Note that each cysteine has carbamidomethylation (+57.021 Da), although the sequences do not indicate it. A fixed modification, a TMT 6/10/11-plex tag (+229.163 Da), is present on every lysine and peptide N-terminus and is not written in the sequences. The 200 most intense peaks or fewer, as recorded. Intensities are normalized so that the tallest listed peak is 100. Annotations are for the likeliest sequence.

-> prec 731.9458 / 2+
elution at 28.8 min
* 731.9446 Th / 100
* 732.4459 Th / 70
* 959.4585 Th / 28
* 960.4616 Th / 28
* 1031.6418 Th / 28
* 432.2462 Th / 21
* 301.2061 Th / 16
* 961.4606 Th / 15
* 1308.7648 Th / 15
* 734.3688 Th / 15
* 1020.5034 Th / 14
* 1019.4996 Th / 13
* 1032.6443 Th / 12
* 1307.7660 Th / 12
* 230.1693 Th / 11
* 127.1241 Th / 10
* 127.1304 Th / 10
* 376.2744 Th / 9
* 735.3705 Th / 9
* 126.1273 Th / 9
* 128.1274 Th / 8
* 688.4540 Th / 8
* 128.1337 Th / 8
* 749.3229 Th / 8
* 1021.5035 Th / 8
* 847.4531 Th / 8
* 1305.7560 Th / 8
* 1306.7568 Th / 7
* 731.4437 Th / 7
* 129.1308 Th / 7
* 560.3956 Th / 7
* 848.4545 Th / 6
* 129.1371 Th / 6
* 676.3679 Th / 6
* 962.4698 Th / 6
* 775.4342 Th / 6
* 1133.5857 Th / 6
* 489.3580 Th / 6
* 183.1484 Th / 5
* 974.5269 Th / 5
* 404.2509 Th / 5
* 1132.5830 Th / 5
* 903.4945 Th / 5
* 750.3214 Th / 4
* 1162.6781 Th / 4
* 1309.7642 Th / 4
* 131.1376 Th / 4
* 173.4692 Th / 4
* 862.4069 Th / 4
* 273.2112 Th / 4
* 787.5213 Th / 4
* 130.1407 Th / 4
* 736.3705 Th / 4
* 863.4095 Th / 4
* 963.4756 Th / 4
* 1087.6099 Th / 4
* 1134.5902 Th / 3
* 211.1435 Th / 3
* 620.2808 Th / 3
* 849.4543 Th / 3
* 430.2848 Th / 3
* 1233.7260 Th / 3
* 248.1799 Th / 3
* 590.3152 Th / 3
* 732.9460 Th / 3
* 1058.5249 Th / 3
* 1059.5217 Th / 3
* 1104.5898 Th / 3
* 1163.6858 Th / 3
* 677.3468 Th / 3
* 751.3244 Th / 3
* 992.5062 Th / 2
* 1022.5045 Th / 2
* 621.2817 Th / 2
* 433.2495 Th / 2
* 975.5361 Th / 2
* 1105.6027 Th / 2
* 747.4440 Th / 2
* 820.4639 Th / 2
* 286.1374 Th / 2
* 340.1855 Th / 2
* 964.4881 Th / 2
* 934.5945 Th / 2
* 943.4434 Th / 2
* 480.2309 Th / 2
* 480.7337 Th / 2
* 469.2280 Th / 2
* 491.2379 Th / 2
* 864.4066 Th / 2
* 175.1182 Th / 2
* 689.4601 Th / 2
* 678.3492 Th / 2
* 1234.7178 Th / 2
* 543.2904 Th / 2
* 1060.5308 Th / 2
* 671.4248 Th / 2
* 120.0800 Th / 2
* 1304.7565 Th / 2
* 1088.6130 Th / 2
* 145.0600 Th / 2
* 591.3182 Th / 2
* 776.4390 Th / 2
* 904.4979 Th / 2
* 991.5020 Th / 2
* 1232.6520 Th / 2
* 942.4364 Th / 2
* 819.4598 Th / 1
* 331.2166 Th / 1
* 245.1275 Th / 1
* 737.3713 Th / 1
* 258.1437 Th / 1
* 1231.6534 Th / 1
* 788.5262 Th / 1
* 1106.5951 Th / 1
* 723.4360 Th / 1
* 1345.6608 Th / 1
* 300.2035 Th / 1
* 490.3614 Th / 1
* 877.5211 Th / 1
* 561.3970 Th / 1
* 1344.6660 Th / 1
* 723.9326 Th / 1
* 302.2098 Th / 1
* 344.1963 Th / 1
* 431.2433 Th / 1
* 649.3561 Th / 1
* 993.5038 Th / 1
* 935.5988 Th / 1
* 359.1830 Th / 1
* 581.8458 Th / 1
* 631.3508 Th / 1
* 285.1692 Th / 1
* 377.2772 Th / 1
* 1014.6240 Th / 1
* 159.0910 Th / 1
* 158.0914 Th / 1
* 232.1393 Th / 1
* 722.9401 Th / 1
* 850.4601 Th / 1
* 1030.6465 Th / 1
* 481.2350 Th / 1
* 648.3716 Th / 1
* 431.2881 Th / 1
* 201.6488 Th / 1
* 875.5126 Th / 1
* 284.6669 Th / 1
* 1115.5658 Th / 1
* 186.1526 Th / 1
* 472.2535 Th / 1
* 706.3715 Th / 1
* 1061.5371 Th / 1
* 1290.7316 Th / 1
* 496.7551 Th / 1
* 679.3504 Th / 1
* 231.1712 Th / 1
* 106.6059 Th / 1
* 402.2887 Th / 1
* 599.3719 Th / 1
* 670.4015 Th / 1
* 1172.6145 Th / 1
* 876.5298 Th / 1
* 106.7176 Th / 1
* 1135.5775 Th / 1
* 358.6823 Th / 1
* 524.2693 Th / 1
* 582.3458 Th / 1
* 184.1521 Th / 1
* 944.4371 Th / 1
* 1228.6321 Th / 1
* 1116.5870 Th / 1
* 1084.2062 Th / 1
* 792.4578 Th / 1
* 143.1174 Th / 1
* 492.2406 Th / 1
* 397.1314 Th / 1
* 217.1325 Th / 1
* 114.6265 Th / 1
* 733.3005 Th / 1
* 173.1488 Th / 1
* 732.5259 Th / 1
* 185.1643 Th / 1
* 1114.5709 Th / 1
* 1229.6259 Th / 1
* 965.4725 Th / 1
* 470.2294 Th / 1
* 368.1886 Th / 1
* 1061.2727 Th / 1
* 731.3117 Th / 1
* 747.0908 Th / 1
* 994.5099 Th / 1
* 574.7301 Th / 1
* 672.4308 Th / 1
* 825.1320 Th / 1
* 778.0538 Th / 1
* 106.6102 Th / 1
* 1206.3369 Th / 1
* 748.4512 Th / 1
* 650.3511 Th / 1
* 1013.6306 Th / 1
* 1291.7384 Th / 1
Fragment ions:
376.2744 y1 +K
489.3580 y2 +L
560.3956 y3 +A
688.4540 y4 +Q
787.5213 y5 +V
934.5945 y6 +F
1031.6418 y7 +P
1162.6781 y8 +M
581.8458 y8 2+
301.2061 b1 +A
432.2462 b2 +M
676.3679 b4 +PF
775.4342 b5 +V
903.4945 b6 +Q
974.5269 b7 +A
1087.6099 b8 +L
671.4248 y4-NH3
1014.6240 y7-NH3
273.2112 a1
404.2509 a2
648.3716 a4
747.4440 a5
722.9401 precursor-H2O 2+
723.4360 precursor-NH3 2+
731.9446 precursor 2+
344.1963 internal-PFV
472.2535 internal-PFVQ
543.2904 internal-PFVQA
120.0800 F immonium
230.1693 intact tag
126.1273 reporter
127.1241 reporter
127.1304 reporter
128.1274 reporter
128.1337 reporter
129.1308 reporter
129.1371 reporter
130.1407 reporter
131.1376 reporter
231.1712 intact tag isotope
302.2098 b1 isotope
377.2772 y1 isotope
433.2495 b2 isotope
490.3614 y2 isotope
561.3970 y3 isotope
582.3458 y8 2+ isotope
672.4308 y4-NH3 isotope
689.4601 y4 isotope
723.9326 precursor-NH3 2+ isotope
732.4459 precursor 2+ isotope
732.9460 precursor 2+ 2nd isotope
748.4512 a5 isotope
776.4390 b5 isotope
788.5262 y5 isotope
904.4979 b6 isotope
935.5988 y6 isotope
975.5361 b7 isotope
1032.6443 y7 isotope
1088.6130 b8 isotope
1163.6858 y8 isotope
Assignment: AMPFVQALK (0.99)
Mods: only the fixed ones
Elemental formula: C63[13C]8H117N13[15N]2O15S
Monoisotopic mass: 1461.8783 Da
Error: -0.9 ppm
Explained intensity: 52%
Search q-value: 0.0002
Protein: leucine--tRNA ligase (CTHT_0015400, G0S1Z5)
Species: Chaetomium thermophilum
Observed mass: 1461.877 Da
Residues the ladder does not order: none

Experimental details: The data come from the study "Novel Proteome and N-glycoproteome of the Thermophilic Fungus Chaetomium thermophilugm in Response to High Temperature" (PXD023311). Organism(s): Thermochaetoides thermophila. Recorded for this sample: strain: CGMCC 3.17990; material: mycelium; medium: CCM medium; time: 3 days growth; temperature: 30, 50 and 55 °C mixed in one TMT set; fraction: 14. Enzyme used for proteolysis: trypsin. The spectra come from Q Exactive Plus, and fragmentation was by HCD.